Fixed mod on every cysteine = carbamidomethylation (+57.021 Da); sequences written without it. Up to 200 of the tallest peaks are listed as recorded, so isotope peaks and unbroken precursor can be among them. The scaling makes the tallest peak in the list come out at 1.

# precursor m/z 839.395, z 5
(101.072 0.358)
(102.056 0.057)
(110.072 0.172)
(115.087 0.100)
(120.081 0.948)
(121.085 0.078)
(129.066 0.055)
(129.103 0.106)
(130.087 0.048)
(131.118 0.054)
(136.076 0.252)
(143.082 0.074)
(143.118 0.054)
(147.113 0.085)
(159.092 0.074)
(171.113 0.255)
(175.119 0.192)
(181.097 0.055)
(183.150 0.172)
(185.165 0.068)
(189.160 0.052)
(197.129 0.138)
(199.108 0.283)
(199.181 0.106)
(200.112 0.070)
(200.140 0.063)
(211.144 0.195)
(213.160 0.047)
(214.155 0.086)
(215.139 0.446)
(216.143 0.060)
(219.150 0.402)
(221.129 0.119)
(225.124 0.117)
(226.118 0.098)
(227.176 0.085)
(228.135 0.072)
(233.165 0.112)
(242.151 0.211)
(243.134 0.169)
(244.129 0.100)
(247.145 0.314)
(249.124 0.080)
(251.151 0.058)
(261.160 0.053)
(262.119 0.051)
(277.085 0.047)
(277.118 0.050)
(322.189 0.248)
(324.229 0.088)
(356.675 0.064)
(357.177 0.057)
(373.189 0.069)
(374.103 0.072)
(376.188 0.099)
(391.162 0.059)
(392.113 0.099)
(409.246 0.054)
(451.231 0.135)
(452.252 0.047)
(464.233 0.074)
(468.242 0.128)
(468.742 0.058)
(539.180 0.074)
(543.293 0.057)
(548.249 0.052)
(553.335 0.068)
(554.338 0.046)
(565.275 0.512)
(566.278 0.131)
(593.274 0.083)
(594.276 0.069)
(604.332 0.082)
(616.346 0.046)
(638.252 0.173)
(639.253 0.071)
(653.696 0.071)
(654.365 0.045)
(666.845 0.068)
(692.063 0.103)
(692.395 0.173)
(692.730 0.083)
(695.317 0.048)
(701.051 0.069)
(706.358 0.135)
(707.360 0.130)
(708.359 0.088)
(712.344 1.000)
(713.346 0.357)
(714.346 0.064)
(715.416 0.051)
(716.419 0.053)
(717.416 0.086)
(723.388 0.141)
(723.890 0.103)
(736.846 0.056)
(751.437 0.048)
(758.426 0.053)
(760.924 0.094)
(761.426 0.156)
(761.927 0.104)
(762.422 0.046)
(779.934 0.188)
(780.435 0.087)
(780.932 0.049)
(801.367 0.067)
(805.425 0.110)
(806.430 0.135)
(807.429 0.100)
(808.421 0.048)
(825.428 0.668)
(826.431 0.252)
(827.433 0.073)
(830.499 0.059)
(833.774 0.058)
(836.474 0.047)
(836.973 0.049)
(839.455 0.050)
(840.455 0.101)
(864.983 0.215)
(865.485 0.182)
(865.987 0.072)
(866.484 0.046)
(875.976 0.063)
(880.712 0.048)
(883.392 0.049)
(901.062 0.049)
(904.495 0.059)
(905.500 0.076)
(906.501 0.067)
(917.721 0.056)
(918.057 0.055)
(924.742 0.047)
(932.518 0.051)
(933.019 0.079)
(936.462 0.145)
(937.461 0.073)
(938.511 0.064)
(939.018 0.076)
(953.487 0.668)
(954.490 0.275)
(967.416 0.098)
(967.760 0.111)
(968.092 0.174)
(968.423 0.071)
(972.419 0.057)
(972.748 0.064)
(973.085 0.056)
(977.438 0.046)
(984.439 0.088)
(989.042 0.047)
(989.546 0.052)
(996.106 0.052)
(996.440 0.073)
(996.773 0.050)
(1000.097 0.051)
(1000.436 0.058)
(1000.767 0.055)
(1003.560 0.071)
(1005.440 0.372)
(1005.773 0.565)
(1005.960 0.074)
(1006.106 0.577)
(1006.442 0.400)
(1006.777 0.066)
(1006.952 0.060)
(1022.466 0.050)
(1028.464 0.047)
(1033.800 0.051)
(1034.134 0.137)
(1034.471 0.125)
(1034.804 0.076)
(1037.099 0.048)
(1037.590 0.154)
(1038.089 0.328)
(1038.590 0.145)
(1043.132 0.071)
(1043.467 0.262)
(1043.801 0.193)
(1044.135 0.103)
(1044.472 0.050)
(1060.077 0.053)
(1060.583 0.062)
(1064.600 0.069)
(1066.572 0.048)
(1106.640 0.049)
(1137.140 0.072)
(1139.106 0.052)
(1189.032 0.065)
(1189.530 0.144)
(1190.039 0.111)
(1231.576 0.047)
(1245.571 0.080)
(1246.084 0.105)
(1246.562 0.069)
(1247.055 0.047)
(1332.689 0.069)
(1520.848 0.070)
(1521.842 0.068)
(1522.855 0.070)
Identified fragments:
y1	175.12
y2	322.19
y3	451.23
y3^2	226.12
y4	565.28
y5	712.34
y5^2	356.68
y6	825.43
y7	953.49
y8	1066.57
b2	247.15
b3	376.19
b5	638.25
b7	977.44
b12^2	736.85
b13^2	801.37
b16^2	1005.96
b25^3	967.42
b26^3	1005.44
b27^3	1043.13
y4-NH3	548.25
y5-NH3	695.32
y7-NH3	936.46
y7-H2O^2	468.24
a2	219.15
LT-H2O internal	197.13
IL-CO internal	199.18
NI-CO internal	200.14
LQ-CO internal	214.16
LT internal	215.14
IL internal	227.18
NI internal	228.14
IF-CO internal	233.17
LQ internal	242.15
FE-CO internal	249.12
IF internal	261.16
FN internal	262.12
EM[Oxidation] internal	277.09
FE internal	277.12
ENI internal	357.18
EM[Oxidation]D-H2O internal	374.10
FNE internal	391.16
EM[Oxidation]D internal	392.11
FEM[Oxidation]D internal	539.18
imm. Q	101.07
imm. E	102.06
imm. H	110.07
imm. F	120.08
imm. F iso1	121.09
LT internal iso1	216.14
y7-H2O^2 iso1	468.74
y4 iso1	566.28
b5 iso1	639.25
y5 iso1	713.35
y5 iso2	714.35
y6 iso1	826.43
y6 iso2	827.43
y7-NH3 iso1	937.46
y7 iso1	954.49
b26^3 iso1	1005.77
b26^3 iso2	1006.11
b26^3 iso3	1006.44
Ranking:
- VFEM[Oxidation]DPK[GG]SLTGHEFFDFSSGSSHAENILQIFNEFR: fairly confident, 90%
Molecular formula: C188H270N48O60S
Theoretical neutral mass: 4191.9273 Da
Cleavages seen: 17 of 34
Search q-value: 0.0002
From protein: Kelch-like protein 24 (KLHL24, Q6TFL4)
Protein positions: 26-60
Protein's organism: Homo sapiens
Precursor neutral mass: 4191.939 Da
Residues the ladder does not order: V1-F2, M4-D5, P6-K7, S8-H12, F14-D16, F17-E25

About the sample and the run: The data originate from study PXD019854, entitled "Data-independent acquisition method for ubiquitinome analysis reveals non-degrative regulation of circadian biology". In terms of species, the sample is from Homo sapiens. Conditions of this sample: strain: U2OS; material: cells; treatment: MG132 (proteasome inhibitor); dose: 10 µM; time: 4 h; medium: DMEM with 10% fetal bovine serum; extract: diGly (K-ε-GG) antibody enrichment; fraction: pool P1. Peptides were produced with trypsin as the protease. Spectra were recorded on Q Exactive using HCD fragmentation.